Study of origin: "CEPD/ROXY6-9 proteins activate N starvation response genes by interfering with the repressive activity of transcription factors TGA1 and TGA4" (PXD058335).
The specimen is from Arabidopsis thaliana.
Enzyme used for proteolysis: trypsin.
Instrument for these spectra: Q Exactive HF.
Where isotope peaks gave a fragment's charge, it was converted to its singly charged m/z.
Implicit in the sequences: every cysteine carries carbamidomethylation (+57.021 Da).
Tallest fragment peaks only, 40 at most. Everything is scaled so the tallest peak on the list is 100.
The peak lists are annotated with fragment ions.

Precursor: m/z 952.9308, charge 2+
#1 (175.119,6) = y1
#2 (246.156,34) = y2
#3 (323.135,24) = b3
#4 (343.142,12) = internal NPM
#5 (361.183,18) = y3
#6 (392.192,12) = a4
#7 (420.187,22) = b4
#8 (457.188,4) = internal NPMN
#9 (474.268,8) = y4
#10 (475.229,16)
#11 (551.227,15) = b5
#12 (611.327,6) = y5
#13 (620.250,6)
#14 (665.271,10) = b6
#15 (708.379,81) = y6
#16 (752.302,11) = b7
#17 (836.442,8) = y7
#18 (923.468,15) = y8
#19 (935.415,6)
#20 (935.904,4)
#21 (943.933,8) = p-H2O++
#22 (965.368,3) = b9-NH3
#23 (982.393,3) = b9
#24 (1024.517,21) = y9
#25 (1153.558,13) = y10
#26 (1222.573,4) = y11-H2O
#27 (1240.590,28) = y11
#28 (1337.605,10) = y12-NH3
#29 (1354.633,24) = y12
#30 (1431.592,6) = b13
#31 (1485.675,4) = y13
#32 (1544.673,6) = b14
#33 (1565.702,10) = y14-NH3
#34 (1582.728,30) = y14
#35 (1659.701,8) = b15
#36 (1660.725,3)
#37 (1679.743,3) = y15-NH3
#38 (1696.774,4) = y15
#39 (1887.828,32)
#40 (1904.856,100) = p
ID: (pyro)-QPNPMNSETSQPHLDAR
Estimated confidence: very high, 99%
Formula: C78H121N25O29S | Theoretical neutral mass: 1903.8483 Da | Bonds covered: 15 of 16 | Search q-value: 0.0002 | Observed mass: 1903.847 Da | Residues the ladder does not order: Q1-P2